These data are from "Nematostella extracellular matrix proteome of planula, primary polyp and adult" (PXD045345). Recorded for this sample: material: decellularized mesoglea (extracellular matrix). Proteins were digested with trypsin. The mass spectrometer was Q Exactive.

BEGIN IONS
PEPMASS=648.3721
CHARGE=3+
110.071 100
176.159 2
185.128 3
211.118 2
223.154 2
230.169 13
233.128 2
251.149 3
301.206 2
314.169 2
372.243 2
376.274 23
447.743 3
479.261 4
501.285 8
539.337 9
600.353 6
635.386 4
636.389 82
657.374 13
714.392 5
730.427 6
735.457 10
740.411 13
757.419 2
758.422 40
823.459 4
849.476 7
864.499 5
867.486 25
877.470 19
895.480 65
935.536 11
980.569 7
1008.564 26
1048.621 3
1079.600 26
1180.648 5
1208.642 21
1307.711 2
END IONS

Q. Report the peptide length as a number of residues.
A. 14 residues long.

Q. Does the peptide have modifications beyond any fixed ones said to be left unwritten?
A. Yes, a TMT 6/10/11-plex tag on the N-terminus and a TMT 6/10/11-plex tag on K14.

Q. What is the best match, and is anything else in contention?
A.
#1 (+229.16)-AAEVGTHLAEVPYK(+229.16) [99%]

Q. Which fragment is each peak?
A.
immonium H: 110.07
y(3): 636.39
b(7): 895.48
b(6): 758.42
b(8): 1008.56
b(9): 1079.60
a(7): 867.49
y(1): 376.27
b(10): 1208.64
b(7)-H2O: 877.47
whole tag: 230.17
b(6)-H2O: 740.41
b(5): 657.37
y(6): 935.54
y(4): 735.46
y(2): 539.34
b(3): 501.29
a(8): 980.57
a(6): 730.43
b(4): 600.35
y(5): 864.50
a(10): 1180.65
HL internal: 251.15
LA internal: 185.13
y(7): 1048.62
HL-CO internal: 223.15
LAE internal: 314.17
b(1): 301.21
b(2): 372.24
b(11): 1307.71

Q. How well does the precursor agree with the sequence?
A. Calculated m/z 648.3716 implies an error of +0.8 ppm.

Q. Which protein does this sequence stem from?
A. glycine dehydrogenase (aminomethyl-transferring) (NEMVEDRAFT_v1g173380, A7SR35), residues 46 to 59.